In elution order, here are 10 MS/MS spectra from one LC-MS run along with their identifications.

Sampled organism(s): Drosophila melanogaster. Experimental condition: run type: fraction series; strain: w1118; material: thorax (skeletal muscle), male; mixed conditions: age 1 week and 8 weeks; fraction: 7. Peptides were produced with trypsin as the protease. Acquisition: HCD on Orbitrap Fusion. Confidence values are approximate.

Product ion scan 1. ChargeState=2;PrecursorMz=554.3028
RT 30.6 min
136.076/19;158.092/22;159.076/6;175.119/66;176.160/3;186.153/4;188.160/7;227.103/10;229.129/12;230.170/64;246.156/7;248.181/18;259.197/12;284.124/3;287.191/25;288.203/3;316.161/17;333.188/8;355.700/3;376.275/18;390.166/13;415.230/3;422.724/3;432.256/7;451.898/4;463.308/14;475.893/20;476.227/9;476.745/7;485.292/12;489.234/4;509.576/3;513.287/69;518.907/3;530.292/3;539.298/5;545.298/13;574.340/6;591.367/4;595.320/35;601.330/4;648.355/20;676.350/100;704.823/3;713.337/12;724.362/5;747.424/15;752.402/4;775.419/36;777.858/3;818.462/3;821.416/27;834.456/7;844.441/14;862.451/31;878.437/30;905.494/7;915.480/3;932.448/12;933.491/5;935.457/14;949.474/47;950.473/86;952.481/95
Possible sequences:
1) [TMT6plex]-GPEYVSAR: near certain, 99%
Modifications: a TMT 6/10/11-plex tag on the N-terminus
Calculated mass: 1106.5923 Da
Backbone bonds with an ion: 7 of 7
Measured neutral mass: 1106.591 Da
Order not fixed by the main ion series: none
What each peak is: {"136.08": "imm Y", "158.09": "y1-NH3", "159.08": "int(SA)", "175.12": "y1", "227.10": "int(PE)", "229.13": "y2-NH3", "230.17": "whole tag", "246.16": "y2", "259.20": "a1", "287.19": "b1", "316.16": "y3-NH3", "333.19": "y3", "390.17": "int(PEY)", "415.23": "y4-NH3", "432.26": "y4", "485.29": "a3", "489.23": "int(PEYV)", "513.29": "b3", "545.30": "p-H2O++", "595.32": "y5", "648.36": "a4", "676.35": "b4", "724.36": "y6", "747.42": "a5", "775.42": "b5", "821.42": "y7", "834.46": "a6", "844.44": "b6-H2O", "862.45": "b6", "905.49": "a7", "915.48": "b7-H2O", "933.49": "b7"}

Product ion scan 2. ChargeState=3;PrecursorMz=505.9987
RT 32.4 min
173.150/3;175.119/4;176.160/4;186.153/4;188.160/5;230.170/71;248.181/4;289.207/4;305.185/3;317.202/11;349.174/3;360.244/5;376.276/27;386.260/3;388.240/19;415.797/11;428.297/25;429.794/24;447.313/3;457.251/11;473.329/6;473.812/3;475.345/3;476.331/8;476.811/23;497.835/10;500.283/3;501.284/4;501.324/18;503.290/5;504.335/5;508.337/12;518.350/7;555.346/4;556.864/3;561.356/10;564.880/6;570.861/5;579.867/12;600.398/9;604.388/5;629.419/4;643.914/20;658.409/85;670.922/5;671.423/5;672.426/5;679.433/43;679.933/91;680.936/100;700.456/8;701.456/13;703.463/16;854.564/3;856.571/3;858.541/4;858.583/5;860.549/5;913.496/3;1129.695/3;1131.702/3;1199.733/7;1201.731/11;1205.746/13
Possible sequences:
1) [TMT6plex]-SAIK[TMT6plex]PGQK[TMT6plex]: near certain, 99%
Modifications: a TMT 6/10/11-plex tag on the N-terminus, a TMT 6/10/11-plex tag on K4 and a TMT 6/10/11-plex tag on K8
Calculated mass: 1514.9753 Da
Backbone bonds with an ion: 7 of 7
Protein: Adenine phosphoribosyltransferase (Aprt, P12426)
Protein's organism: Drosophila melanogaster
Measured neutral mass: 1514.974 Da
Order not fixed by the main ion series: none
What each peak is: {"230.17": "whole tag", "289.21": "a1", "317.20": "b1", "360.24": "a2", "376.28": "y1", "388.24": "b2", "429.79": "b4++", "473.33": "a3", "501.32": "b3", "504.34": "y2", "508.34": "y5++", "561.36": "y3", "564.88": "y6++", "570.86": "b7++", "600.40": "y7++", "658.41": "y4", "858.58": "b4"}

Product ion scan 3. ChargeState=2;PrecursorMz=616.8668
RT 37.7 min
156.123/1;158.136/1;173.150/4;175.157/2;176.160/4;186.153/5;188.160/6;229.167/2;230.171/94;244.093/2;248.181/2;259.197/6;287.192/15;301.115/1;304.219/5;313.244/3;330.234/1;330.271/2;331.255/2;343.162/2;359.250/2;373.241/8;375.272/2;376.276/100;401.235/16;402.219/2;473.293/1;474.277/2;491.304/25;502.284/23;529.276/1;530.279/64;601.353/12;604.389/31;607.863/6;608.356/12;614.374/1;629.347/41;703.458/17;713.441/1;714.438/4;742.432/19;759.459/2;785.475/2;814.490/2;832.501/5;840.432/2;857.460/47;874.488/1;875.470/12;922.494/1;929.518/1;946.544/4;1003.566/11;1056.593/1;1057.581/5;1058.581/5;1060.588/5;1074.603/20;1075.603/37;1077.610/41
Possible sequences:
1) [TMT6plex]-GNEVLDK[TMT6plex]: near certain, 99%
Modifications: a TMT 6/10/11-plex tag on the N-terminus and a TMT 6/10/11-plex tag on K7
Calculated mass: 1231.7178 Da
Backbone bonds with an ion: 6 of 6
Protein: Muscle-specific protein 300 kDa (Msp300, M9MRD1)
Protein's organism: Drosophila melanogaster
Measured neutral mass: 1231.719 Da
Order not fixed by the main ion series: none
What each peak is: {"230.17": "whole tag", "244.09": "int(NE)", "259.20": "a1", "287.19": "b1", "343.16": "int(NEV)", "359.25": "y1-NH3", "373.24": "a2", "376.28": "y1", "401.24": "b2", "473.29": "y2-H2O", "474.28": "y2-NH3", "491.30": "y2", "502.28": "a3", "530.28": "b3", "601.35": "a4", "604.39": "y3", "607.86": "p-H2O++", "608.36": "p-NH3++", "629.35": "b4", "703.46": "y4", "714.44": "a5", "742.43": "b5", "814.49": "y5-H2O", "832.50": "y5", "840.43": "b6-NH3", "857.46": "b6", "929.52": "y6-NH3", "946.54": "y6"}

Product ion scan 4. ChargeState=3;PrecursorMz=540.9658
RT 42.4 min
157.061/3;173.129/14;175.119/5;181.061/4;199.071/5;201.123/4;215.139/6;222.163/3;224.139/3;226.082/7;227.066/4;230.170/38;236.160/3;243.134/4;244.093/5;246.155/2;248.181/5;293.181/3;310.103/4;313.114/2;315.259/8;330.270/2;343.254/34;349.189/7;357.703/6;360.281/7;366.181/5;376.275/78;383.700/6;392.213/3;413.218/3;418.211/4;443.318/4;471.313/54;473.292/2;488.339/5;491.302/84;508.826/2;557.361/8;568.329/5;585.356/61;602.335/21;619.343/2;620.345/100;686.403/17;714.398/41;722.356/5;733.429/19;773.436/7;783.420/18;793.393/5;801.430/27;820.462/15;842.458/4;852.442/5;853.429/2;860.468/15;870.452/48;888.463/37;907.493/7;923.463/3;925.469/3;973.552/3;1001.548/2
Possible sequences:
1) [TMT6plex]-LQNESSLEDK[TMT6plex]: near certain, 99%
Modifications: a TMT 6/10/11-plex tag on the N-terminus and a TMT 6/10/11-plex tag on K10
Calculated mass: 1619.8772 Da
Backbone bonds with an ion: 9 of 9
Measured neutral mass: 1619.876 Da
Order not fixed by the main ion series: none
What each peak is: {"173.13": "int(SL-CO)", "201.12": "int(SL)", "215.14": "int(LE-CO)", "226.08": "int(NE-H2O)", "230.17": "whole tag", "243.13": "int(LE)", "244.09": "int(NE)", "246.16": "y2++", "315.26": "a1", "343.25": "b1", "376.28": "y1", "443.32": "a2", "471.31": "b2", "473.29": "y2-H2O", "491.30": "y2", "557.36": "a3", "568.33": "b3-NH3", "585.36": "b3", "602.34": "y3-H2O", "620.35": "y3", "686.40": "a4", "714.40": "b4", "733.43": "y4", "773.44": "a5", "783.42": "b5-H2O", "801.43": "b5", "820.46": "y5", "860.47": "a6", "870.45": "b6-H2O", "888.46": "b6", "907.49": "y6", "973.55": "a7", "1001.55": "b7"}

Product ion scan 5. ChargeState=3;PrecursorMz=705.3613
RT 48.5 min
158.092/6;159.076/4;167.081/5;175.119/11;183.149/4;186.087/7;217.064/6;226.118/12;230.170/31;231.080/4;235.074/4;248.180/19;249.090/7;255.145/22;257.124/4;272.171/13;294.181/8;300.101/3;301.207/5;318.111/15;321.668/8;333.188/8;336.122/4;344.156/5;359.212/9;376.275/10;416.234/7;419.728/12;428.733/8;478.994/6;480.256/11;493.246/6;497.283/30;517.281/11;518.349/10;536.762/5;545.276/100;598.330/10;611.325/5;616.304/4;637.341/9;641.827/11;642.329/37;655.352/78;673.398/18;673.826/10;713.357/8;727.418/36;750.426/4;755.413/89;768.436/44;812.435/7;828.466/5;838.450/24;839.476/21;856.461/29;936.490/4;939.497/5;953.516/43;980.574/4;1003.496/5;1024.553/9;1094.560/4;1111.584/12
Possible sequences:
1) [TMT6plex]-EGEPITM[Oxidation]SANAIGTPQPR: near certain, 99%
Modifications: a TMT 6/10/11-plex tag on the N-terminus and oxidation on M7
Calculated mass: 2113.0677 Da
Backbone bonds with an ion: 16 of 17
Protein: Titin (sls, Q9I7U4)
Protein's organism: Drosophila melanogaster
Measured neutral mass: 2113.062 Da
Order not fixed by the main ion series: P15-Q16
What each peak is: {"158.09": "y1-NH3", "159.08": "int(SA)", "175.12": "y1", "186.09": "int(AN)", "217.06": "int(M[Oxidation]S-H2O)", "226.12": "int(PQ)", "230.17": "whole tag", "231.08": "int(TM[Oxidation]-H2O)", "235.07": "int(M[Oxidation]S)", "249.09": "int(TM[Oxidation])", "255.15": "y2-NH3", "257.12": "int(ANA)", "272.17": "y2", "318.11": "int(TM[Oxidation]S-H2O)", "336.12": "int(TM[Oxidation]S)", "344.16": "int(SANA)", "359.21": "b1", "416.23": "b2", "480.26": "y4-NH3", "497.28": "y4", "517.28": "a3", "545.28": "b3", "598.33": "y5", "637.34": "y6-H2O", "642.33": "b4", "655.35": "y6", "727.42": "a5", "750.43": "y7-H2O", "755.41": "b5", "768.44": "y7", "828.47": "a6", "838.45": "b6-H2O", "839.48": "y8", "856.46": "b6", "936.49": "y9-NH3", "939.50": "b7-CH4SO", "953.52": "y9", "1003.50": "b7", "1024.55": "y10", "1094.56": "y11-NH3", "1111.58": "y11"}

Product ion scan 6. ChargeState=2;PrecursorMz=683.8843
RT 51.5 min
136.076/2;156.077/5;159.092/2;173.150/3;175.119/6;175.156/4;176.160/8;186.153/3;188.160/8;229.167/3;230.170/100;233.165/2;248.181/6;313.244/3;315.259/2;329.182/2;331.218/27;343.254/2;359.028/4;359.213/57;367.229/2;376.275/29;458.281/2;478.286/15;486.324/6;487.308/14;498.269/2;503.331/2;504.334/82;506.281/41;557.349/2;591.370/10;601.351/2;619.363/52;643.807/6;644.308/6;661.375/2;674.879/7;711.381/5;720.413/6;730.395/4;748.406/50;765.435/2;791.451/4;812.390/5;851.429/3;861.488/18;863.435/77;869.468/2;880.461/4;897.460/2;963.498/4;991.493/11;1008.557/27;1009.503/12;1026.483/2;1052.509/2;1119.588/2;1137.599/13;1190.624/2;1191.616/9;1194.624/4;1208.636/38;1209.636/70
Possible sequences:
1) [TMT6plex]-EFLEDQK[TMT6plex]: near certain, 99%
Modifications: a TMT 6/10/11-plex tag on the N-terminus and a TMT 6/10/11-plex tag on K7
Calculated mass: 1365.7546 Da
Backbone bonds with an ion: 6 of 6
Protein: LD34147p (Dmel\CG5080, Q7K3E2)
Protein's organism: Drosophila melanogaster
Measured neutral mass: 1365.754 Da
Order not fixed by the main ion series: none
What each peak is: {"230.17": "whole tag", "331.22": "a1", "359.21": "b1", "376.28": "y1", "478.29": "a2", "486.32": "y2-H2O", "487.31": "y2-NH3", "504.33": "y2", "506.28": "b2", "591.37": "a3", "601.35": "b3-H2O", "619.36": "b3", "674.88": "p-H2O++", "720.41": "a4", "730.40": "b4-H2O", "748.41": "b4", "861.49": "y5", "863.44": "b5", "963.50": "a6", "991.49": "b6", "1008.56": "y6"}

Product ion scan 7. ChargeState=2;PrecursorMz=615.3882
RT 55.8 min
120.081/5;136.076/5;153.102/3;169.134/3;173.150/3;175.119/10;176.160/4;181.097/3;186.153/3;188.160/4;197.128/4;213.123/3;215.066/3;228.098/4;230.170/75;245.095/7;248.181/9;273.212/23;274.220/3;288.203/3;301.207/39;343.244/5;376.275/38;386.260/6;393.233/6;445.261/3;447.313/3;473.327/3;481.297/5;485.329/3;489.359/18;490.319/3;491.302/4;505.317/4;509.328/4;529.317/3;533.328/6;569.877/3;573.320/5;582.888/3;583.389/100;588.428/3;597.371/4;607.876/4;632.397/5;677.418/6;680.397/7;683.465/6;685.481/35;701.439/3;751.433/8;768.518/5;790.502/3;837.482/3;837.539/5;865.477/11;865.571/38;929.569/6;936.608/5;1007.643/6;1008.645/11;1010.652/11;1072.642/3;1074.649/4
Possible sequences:
1) [TMT6plex]-APM[Oxidation]PVLK[TMT6plex]: near certain, 98%
Modifications: a TMT 6/10/11-plex tag on the N-terminus, oxidation on M3 and a TMT 6/10/11-plex tag on K7
Calculated mass: 1228.7619 Da
Backbone bonds with an ion: 5 of 6
Protein: Mitochondrial fission process protein 1 (bs13c01.y1, Q9VX02)
Protein's organism: Drosophila melanogaster
Measured neutral mass: 1228.762 Da
Order not fixed by the main ion series: P2-M3
What each peak is: {"230.17": "whole tag", "273.21": "a1", "301.21": "b1", "343.24": "y4++", "376.28": "y1", "481.30": "b3-CH4SO", "489.36": "y2", "583.39": "p-CH4SO++", "588.43": "y3", "677.42": "b5-CH4SO", "685.48": "y4", "768.52": "y5-CH4SO", "790.50": "b6-CH4SO", "865.57": "y6-CH4SO", "929.57": "y6"}

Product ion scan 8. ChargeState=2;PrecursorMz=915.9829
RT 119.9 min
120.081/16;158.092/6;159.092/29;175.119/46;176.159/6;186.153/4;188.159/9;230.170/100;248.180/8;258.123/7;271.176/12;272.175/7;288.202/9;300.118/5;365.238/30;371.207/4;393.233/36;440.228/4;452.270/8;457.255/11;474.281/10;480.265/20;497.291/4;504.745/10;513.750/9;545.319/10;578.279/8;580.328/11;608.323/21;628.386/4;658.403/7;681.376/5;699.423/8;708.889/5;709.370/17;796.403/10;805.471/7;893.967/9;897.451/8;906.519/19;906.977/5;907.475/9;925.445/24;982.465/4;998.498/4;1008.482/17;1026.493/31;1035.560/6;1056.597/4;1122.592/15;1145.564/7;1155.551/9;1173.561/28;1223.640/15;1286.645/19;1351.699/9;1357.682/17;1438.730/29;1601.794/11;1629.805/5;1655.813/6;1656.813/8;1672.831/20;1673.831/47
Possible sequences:
1) [TMT6plex]-YSQTSETFLAWLR: near certain, 99%
Modifications: a TMT 6/10/11-plex tag on the N-terminus
Calculated mass: 1829.9515 Da
Backbone bonds with an ion: 12 of 12
Protein: Short stop, isoform H (shot, A1Z9J3)
Protein's organism: Drosophila melanogaster
Measured neutral mass: 1829.951 Da
Order not fixed by the main ion series: none
What each peak is: {"120.08": "imm F", "158.09": "y1-NH3", "159.09": "imm W", "175.12": "y1", "230.17": "whole tag", "258.12": "int(AW)", "271.18": "y2-NH3", "288.20": "y2", "365.24": "a1", "371.21": "int(LAW)", "393.23": "b1", "452.27": "a2", "457.26": "y3-NH3", "474.28": "y3", "480.27": "b2", "545.32": "y4", "580.33": "a3", "608.32": "b3", "658.40": "y5", "681.38": "a4", "709.37": "b4", "796.40": "b5", "805.47": "y6", "897.45": "a6", "906.52": "y7", "906.98": "p-H2O++", "907.48": "p-NH3++", "925.45": "b6", "998.50": "a7", "1008.48": "b7-H2O", "1026.49": "b7", "1035.56": "y8", "1122.59": "y9", "1145.56": "a8", "1155.55": "b8-H2O", "1173.56": "b8", "1223.64": "y10", "1286.65": "b9", "1351.70": "y11", "1357.68": "b10", "1438.73": "y12"}

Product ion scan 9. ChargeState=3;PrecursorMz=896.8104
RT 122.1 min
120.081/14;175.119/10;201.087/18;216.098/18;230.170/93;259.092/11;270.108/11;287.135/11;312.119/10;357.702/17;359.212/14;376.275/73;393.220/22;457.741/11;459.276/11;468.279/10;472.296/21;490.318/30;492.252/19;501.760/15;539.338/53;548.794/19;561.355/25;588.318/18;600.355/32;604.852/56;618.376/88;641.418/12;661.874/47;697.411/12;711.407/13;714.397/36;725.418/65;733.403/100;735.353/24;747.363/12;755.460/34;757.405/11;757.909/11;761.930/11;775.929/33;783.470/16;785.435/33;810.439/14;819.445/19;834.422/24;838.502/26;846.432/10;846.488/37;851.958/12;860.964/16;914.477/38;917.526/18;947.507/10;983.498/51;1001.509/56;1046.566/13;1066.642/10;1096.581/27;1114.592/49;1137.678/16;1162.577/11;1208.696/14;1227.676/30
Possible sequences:
1) [TMT6plex]-EIQNAESLISQAEEALDGANK[TMT6plex]: near certain, 99%
Modifications: a TMT 6/10/11-plex tag on the N-terminus and a TMT 6/10/11-plex tag on K21
Calculated mass: 2687.4019 Da
Backbone bonds with an ion: 17 of 20
Protein: Laminin subunit gamma-1 (LanB2, P15215)
Protein's organism: Drosophila melanogaster
Measured neutral mass: 2687.409 Da
Order not fixed by the main ion series: S10-E13
What each peak is: {"201.09": "int(AE)", "216.10": "int(SQ)", "230.17": "whole tag", "259.09": "int(EE)", "287.14": "int(SQA)", "359.21": "b1", "376.28": "y1", "472.30": "b2", "490.32": "y2", "561.36": "y3", "600.36": "b3", "618.38": "y4", "714.40": "b4", "733.40": "y5", "785.44": "b5", "846.49": "y6", "914.48": "b6", "917.53": "y7", "983.50": "b7-H2O", "1001.51": "b7", "1046.57": "y8", "1096.58": "b8-H2O", "1114.59": "b8", "1227.68": "b9"}

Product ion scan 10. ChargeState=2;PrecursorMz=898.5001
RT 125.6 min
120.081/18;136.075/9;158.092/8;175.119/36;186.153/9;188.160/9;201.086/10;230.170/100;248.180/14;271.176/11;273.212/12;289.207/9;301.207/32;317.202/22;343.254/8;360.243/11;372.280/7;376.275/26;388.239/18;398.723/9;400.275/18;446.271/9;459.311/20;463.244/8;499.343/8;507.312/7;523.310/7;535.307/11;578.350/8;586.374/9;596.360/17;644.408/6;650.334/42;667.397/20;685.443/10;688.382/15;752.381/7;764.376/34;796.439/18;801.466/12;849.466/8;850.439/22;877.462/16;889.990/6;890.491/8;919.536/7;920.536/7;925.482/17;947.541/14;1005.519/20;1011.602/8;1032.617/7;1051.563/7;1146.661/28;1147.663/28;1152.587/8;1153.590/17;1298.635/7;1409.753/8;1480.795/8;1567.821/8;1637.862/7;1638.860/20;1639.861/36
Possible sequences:
1) [TMT6plex]-SAFDNLQFVSGILR: near certain, 99%
Modifications: a TMT 6/10/11-plex tag on the N-terminus
Calculated mass: 1794.9831 Da
Backbone bonds with an ion: 9 of 13
Protein: Aminopeptidase (Dmel\CG11951, Q9VAM2)
Protein's organism: Drosophila melanogaster
Measured neutral mass: 1794.986 Da
Order not fixed by the main ion series: V9-L13
What each peak is: {"120.08": "imm F", "158.09": "y1-NH3", "175.12": "y1", "230.17": "whole tag", "271.18": "y2-NH3", "289.21": "a1", "317.20": "b1", "360.24": "a2", "388.24": "b2", "507.31": "a3", "535.31": "b3", "644.41": "y6", "650.33": "b4", "764.38": "b5", "849.47": "a6", "877.46": "b6", "889.99": "p-NH3++", "890.49": "p-NH3++ isotope", "919.54": "y8", "920.54": "y8 isotope", "1005.52": "b7", "1032.62": "y9", "1146.66": "y10", "1147.66": "y10 isotope", "1152.59": "b8"}
Probably mixed in: [TMT6plex]-AVVSVFDAFGEIGTR, 2+, precursor 898.99. Ions: b2 400.28, y4 446.27, b3 499.34, b4 586.37, b5 685.44, y8 850.44, b7 947.54, y12 1298.64